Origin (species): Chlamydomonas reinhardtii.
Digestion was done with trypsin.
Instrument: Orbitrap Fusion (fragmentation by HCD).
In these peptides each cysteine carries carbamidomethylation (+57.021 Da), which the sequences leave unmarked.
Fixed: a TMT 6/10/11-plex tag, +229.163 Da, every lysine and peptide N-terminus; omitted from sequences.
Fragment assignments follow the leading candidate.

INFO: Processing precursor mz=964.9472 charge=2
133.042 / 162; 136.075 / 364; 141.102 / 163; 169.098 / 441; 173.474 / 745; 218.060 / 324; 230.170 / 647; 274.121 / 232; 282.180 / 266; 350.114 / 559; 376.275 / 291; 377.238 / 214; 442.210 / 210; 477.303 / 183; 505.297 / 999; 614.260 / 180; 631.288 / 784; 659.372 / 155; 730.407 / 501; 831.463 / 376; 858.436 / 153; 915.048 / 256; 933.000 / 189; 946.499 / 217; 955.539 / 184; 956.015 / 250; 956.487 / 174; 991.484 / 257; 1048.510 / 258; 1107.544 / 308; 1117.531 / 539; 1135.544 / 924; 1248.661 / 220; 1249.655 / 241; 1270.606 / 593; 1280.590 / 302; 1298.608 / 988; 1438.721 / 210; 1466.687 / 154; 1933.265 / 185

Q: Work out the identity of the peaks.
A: 350.11 [y3], 631.29 [y6], 377.24 [b1], 505.30 [b2], 659.37 [b4], 730.41 [b5], 831.46 [b6], 991.48 [b7], 1048.51 [b8], 1135.54 [b9], 1298.61 [b10], 1466.69 [b12], 614.26 [y6-NH3], 1117.53 [b9-H2O], 1280.59 [b10-H2O], 477.30 [a2], 1107.54 [a9], 1270.61 [a10], 141.10 [internal-PA-CO], 169.10 [internal-PA], 218.06 [internal-CG], 274.12 [internal-LC], 282.18 [internal-PAL], 442.21 [internal-PALC], 133.04 [Imm-C(cam)], 136.08 [Imm-Y], 230.17 [whole tag]

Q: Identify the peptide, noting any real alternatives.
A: FQPGATCGSYPALCGN
Reliability: confident, 99%

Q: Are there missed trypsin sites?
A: The peptide contains none.